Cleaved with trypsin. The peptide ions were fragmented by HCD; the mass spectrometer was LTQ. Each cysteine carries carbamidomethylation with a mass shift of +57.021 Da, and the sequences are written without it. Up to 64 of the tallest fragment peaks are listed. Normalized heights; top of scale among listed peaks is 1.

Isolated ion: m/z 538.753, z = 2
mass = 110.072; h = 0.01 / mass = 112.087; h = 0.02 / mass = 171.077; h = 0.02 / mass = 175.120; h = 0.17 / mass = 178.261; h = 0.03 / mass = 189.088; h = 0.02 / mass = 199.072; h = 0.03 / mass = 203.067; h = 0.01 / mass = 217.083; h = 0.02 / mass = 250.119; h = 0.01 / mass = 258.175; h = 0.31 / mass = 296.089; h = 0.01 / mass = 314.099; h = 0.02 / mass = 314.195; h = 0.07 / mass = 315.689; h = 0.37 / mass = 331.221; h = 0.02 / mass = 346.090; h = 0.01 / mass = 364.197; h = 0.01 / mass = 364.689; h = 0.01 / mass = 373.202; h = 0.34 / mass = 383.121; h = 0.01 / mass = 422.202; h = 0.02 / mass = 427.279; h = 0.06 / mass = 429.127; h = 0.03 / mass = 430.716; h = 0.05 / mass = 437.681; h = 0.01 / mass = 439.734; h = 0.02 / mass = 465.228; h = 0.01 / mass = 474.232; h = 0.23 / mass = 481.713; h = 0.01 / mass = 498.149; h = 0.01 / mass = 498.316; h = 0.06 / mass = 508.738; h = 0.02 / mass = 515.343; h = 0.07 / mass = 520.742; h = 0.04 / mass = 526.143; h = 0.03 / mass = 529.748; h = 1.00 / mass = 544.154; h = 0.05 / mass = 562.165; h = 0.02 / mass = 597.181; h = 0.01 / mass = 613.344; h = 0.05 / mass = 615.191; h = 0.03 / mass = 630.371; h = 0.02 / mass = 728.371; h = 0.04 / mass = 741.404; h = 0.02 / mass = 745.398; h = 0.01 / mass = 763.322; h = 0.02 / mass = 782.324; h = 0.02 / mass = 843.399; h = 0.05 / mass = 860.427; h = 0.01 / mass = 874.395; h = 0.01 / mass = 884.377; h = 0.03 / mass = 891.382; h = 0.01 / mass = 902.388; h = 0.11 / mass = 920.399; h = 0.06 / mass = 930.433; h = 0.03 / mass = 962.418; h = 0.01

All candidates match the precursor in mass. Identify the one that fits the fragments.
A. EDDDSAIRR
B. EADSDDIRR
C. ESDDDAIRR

C
Matched b and y ions per candidate: 7 for A, 4 for B and 14 for C.

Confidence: confident
Fragment annotation: parent-H2O^2 529.748, y(5)^2 315.689, y(6)^2 373.202, y(4)^2 258.175, y(8)^2 474.232, y(1) 175.120, b(8) 902.388, y(2)-NH3 314.195, y(4) 515.343, y(4)-NH3 498.316, y(3)-NH3 427.279, b(5)-H2O 544.154, y(7)^2 430.716, y(7)-NH3 843.399, y(5)-NH3 613.344, y(6)-NH3 728.371, b(4)-H2O 429.127, b(6)-H2O 615.191, b(2)-H2O 199.072, b(8)-H2O 884.377, y(8)-NH3 930.433, a(2) 189.088, b(5) 562.165, y(5) 630.371, b(3)-H2O 314.099, y(2) 331.221, imm. R-NH3 112.087, b(2) 217.083, y(7)-NH3^2 422.202, int. DDD 346.090, y(7) 860.427, y(6)-NH3^2 364.689, a(8) 874.395, y(8)-H2O^2 465.228, y(6)-H2O^2 364.197, int. SD 203.067, y(6) 745.398